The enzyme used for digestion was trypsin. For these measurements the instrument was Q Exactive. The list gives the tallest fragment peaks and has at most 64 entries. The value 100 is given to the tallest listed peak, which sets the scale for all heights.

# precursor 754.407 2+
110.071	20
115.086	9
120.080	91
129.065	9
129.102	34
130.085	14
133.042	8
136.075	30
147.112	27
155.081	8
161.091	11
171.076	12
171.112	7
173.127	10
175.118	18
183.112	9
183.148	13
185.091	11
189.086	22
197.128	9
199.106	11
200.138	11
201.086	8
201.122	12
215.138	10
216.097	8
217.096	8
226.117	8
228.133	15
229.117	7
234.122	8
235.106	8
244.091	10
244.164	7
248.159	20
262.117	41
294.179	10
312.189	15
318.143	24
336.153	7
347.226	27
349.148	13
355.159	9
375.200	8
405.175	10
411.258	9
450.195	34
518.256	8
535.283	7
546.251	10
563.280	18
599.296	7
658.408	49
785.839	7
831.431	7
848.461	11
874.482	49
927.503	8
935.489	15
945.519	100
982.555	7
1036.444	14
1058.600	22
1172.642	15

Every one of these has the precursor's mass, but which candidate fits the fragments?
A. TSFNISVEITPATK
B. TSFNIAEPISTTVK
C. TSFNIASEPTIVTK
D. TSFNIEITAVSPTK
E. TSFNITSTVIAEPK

Answer: C
b and y ions matched in the spectrum: 9 for A, 10 for B, 12 for C, 9 for D and 9 for E.

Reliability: confident, 99%
What each peak is: 120.080: imm(F) | 129.102: y1-H2O | 130.085: y1-NH3 | 147.112: y1 | 161.091: a2 | 171.076: b2-H2O | 171.112: internal PT-CO | 173.127: internal VT-CO | 183.112: internal VT-H2O | 189.086: b2 | 197.128: internal TI-H2O | 199.106: internal PT | 200.138: internal NI-CO | 201.122: internal VT | 215.138: internal TI | 217.096: internal SF-H2O | 228.133: internal NI | 234.122: internal FN-CO | 235.106: internal SF | 248.159: y2 | 262.117: internal FN | 294.179: internal PTI-H2O | 312.189: internal PTI | 318.143: b3-H2O | 336.153: b3 | 347.226: y3 | 349.148: internal SFN | 375.200: internal FNI | 411.258: internal PTIV | 450.195: b4 | 535.283: a5 | 546.251: b5-NH3 | 563.280: b5 | 658.408: y6 | 874.482: y8 | 927.503: y9-H2O | 945.519: y9 | 1058.600: y10 | 1172.642: y11